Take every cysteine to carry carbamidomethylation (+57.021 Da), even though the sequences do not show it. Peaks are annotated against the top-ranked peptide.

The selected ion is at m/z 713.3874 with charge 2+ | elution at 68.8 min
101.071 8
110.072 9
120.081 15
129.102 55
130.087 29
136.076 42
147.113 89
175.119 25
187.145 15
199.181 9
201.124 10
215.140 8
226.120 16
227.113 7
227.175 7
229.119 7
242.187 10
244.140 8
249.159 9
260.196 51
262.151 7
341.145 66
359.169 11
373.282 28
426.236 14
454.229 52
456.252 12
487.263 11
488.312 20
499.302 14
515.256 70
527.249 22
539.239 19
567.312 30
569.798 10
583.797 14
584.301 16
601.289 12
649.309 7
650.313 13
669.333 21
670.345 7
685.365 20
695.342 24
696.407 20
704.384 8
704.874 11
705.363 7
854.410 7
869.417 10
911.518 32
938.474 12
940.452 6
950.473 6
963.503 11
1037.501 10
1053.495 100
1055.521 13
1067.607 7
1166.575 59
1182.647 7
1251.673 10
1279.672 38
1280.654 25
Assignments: 147.113 = y1, 260.196 = y2, 373.282 = y3, 488.312 = y4, 911.518 = y8, 1067.607 = y10, 1182.647 = y11, 244.140 = b2, 359.169 = b3, 515.256 = b5, 938.474 = b9, 1053.495 = b10, 527.249 = b10 2+, 1166.575 = b11, 583.797 = b11 2+, 1279.672 = b12, 129.102 = y1-H2O, 130.087 = y1-NH3, 242.187 = y2-H2O, 227.113 = b2-NH3, 695.342 = b7-H2O, 487.263 = a5, 1251.673 = a12, 704.384 = prec-H2O 2+, 704.874 = prec-NH3 2+, 199.181 = internal II-CO, 201.124 = internal DI-CO, 226.120 = internal PQ, 227.175 = internal II, 229.119 = internal DI, 341.145 = internal PQD, 454.229 = internal PQDI, 567.312 = internal PQDII, 101.071 = Q immonium, 584.301 = b11 2+ 13C
What it could be:
#1 SRDGVPTPQDIIK [almost certain]
Formula: C61H104N18O21
Theoretical neutral mass: 1424.7623 Da
Explained intensity: 71%
Precursor neutral mass: 1424.760 Da
Order not shown by the fragments: S1-R2, G4-V5, P6-Q9

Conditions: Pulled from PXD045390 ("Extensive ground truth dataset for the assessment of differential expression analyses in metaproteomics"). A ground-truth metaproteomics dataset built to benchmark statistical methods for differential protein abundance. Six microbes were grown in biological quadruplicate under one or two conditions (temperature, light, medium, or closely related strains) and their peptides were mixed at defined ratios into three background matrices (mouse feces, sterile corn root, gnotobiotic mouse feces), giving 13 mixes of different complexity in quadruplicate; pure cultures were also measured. Cleaved with trypsin. Tandem mass spectra were obtained on Orbitrap Exploris 480 by means of HCD fragmentation.